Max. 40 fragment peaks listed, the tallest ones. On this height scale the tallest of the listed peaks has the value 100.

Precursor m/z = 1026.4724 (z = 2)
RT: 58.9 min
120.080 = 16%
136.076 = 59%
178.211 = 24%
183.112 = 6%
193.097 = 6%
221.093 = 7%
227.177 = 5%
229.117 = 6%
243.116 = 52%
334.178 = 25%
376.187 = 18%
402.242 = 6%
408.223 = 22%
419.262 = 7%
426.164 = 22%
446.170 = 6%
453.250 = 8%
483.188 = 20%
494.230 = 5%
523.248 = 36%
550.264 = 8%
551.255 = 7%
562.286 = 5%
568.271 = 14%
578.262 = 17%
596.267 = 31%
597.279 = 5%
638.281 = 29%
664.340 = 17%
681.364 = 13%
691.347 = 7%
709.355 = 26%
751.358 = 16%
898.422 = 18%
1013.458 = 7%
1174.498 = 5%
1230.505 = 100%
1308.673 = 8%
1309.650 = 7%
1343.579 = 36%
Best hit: GYFDLIGC(cam)DFLIDDNFK
How sure: 0.98
PTMs: carbamidomethylation on C8
Molecular formula: C95H134N20O29S
Theoretical neutral mass: 2050.9346 Da
Share of listed intensity explained: 57%
Bonds covered: 8 of 16
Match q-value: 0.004
Precursor neutral mass: 2050.930 Da
Ions assigned:
Y immonium 136.076
y4 523.248
y11 1343.579
b5 596.267
y5 638.281
b6 709.355
int(YFD) 426.164
y3 408.223
b4 483.188
int(FDL) 376.187
b5-H2O 578.262
F immonium 120.080
y6 751.358
a5 568.271
a6 681.364
b2 221.093
b6-H2O 691.347
int(DL) 229.117
int(IGC(cam)D) 446.170
a2 193.097
int(LI) 227.177
b5 13C 597.279

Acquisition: The sample: run type: standard; material: synthetic tryptic peptide pool. Fragment spectra were generated by HCD and measured on Orbitrap Fusion ETD. These are synthetic peptides, not a digest.